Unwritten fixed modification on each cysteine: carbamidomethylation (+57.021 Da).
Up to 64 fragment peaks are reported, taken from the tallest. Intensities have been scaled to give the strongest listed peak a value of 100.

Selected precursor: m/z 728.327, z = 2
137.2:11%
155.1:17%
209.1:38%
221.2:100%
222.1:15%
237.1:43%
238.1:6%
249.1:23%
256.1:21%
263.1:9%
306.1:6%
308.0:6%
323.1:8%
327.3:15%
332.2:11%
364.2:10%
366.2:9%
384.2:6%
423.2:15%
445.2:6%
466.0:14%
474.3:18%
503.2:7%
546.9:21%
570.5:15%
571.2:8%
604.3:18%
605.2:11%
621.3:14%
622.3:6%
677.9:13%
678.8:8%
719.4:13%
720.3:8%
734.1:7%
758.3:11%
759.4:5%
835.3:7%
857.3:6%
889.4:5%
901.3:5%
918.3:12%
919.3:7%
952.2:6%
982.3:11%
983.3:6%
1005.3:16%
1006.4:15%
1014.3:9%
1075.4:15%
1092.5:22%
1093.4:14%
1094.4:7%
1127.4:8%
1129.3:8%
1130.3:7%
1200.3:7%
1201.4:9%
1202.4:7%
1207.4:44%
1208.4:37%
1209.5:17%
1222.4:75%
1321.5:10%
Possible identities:
1) TFDSSCHFFATK[+8.0142] [high]
Modifications: a heavy SILAC label on K12
Calculated monoisotopic mass: 1454.6380 Da
Bonds covered: 11 of 11
Neutral mass: 1454.639 Da
Stretches of unproven order: none
Fragment ions: 137.2 is y1-18 | 155.1 is y1 | 221.2 is a2 | 249.1 is b2 | 256.1 is y2 | 327.3 is y3 | 364.2 is b3 | 423.2 is a4 | 474.3 is y4 | 503.2 is y8^2 | 546.9 is y9^2 | 604.3 is y5-17 or y10^2 | 621.3 is y5 | 622.3 is y5 isotope | 677.9 is y11^2 | 719.4 is precursor-18^2 | 758.3 is y6 | 759.4 is y6 isotope | 835.3 is b7 | 918.3 is y7 | 919.3 is y7 isotope | 982.3 is b8 | 983.3 is b8 isotope | 1005.3 is y8 | 1075.4 is y9-17 | 1092.5 is y9 | 1093.4 is y9 isotope | 1129.3 is b9 | 1200.3 is b10 | 1207.4 is y10 | 1208.4 is y10 isotope

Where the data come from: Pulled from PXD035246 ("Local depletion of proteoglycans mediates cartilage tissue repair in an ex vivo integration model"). Organism: Sus scrofa domesticus. Explants homogenized in Tris with inhibitors, reduced with DTT, alkylated with iodoacetamide, GuHCl resuspension, trypsin digestion, C18 SPE; nanoLC on 50 cm EASY-Spray C18, 60 min gradient, Orbitrap Fusion Lumos DDA with CID ion-trap MS2. Sample details: material: articular cartilage explant; medium: SILAC DMEM with 10% dialyzed FBS, heavy arginine and lysine. Peptides were generated by digestion with trypsin. These are HCD spectra acquired on Orbitrap Fusion Lumos. Fragments were measured at unit resolution, so match them within 0.5 m/z.